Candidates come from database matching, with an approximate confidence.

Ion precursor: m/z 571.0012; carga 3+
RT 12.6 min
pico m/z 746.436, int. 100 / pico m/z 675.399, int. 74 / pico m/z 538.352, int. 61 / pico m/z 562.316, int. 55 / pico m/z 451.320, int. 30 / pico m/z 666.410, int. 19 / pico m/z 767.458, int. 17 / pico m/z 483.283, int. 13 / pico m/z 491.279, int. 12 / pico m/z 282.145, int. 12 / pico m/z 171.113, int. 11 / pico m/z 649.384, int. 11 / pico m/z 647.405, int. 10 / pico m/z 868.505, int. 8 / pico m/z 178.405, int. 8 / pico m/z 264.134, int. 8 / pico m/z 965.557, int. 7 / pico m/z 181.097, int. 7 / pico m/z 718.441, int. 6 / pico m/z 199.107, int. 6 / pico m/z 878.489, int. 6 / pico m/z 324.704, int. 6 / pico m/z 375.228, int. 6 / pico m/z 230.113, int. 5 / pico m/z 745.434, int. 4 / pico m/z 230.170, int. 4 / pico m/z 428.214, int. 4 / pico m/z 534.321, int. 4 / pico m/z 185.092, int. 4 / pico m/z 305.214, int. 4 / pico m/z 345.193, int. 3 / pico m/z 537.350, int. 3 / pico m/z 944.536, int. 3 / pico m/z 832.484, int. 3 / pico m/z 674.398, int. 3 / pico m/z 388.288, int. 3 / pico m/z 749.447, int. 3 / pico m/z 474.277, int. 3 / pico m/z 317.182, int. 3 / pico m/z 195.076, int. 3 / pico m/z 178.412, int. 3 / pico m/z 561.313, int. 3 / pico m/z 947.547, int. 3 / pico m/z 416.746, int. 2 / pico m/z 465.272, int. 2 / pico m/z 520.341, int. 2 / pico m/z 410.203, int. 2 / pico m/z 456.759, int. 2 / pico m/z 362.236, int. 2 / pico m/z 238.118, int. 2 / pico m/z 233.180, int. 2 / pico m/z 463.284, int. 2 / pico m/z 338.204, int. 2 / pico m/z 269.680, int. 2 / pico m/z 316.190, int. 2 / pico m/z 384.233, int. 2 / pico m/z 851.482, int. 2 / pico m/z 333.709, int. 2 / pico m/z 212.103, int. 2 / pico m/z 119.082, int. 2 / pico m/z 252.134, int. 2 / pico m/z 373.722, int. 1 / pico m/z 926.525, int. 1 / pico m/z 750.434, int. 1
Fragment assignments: 451.320 -> y(1) +K[TMTpro], 538.352 -> y(2) +S, 269.680 -> y(2)^2+, 666.410 -> y(3) +Q, 333.709 -> y(3)^2+, 767.458 -> y(4) +T, 384.233 -> y(4)^2+, 868.505 -> y(5) +T, 965.557 -> y(6) +P, 483.283 -> y(6)^2+, 362.236 -> b(1) +[TMTpro]-G, 491.279 -> b(2) +E, 562.316 -> b(3) +A, 675.399 -> b(4) +L, 746.436 -> b(5) +A, 944.536 -> b(7) +PT, 520.341 -> y(2)-H2O, 649.384 -> y(3)-NH3, 324.704 -> y(3)-H2O^2+, 749.447 -> y(4)-H2O, 750.434 -> y(4)-NH3, 375.228 -> y(4)-H2O^2+, 851.482 -> y(5)-NH3, 947.547 -> y(6)-H2O, 474.277 -> y(6)-H2O^2+, 926.525 -> b(7)-H2O, 463.284 -> a(2), 534.321 -> a(3), 647.405 -> a(4), 718.441 -> a(5), 171.113 -> internal-PT-CO, 181.097 -> internal-PT-H2O, 199.107 -> internal-PT, 212.103 -> internal-TQ-H2O, 230.113 -> internal-TQ, 428.214 -> internal-PTTQ, 305.214 -> whole tag
Top candidate: [TMTpro]-GEALAPTTQSK[TMTpro] (firm, 99%)
PTMs: a TMTpro tag on the N-terminus and a TMTpro tag on K11
Elemental formula: C62[13C]14H129N15[15N]4O24
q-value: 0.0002
Protein match: WD repeat and FYVE domain-containing protein 3 (WDFY3, Q8IZQ1)
Protein's organism: Homo sapiens
Order not fixed by the main ion series: none

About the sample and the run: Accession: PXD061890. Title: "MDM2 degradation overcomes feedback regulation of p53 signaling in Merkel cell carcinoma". Organism(s): Homo sapiens. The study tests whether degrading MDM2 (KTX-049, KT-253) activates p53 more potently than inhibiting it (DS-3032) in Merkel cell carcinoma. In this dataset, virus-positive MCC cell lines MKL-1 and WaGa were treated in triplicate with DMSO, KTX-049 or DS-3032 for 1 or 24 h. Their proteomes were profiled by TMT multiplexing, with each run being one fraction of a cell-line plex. Proteolysis was carried out with trypsin. Peptides were fragmented with HCD and the spectra were recorded on Orbitrap Fusion Lumos.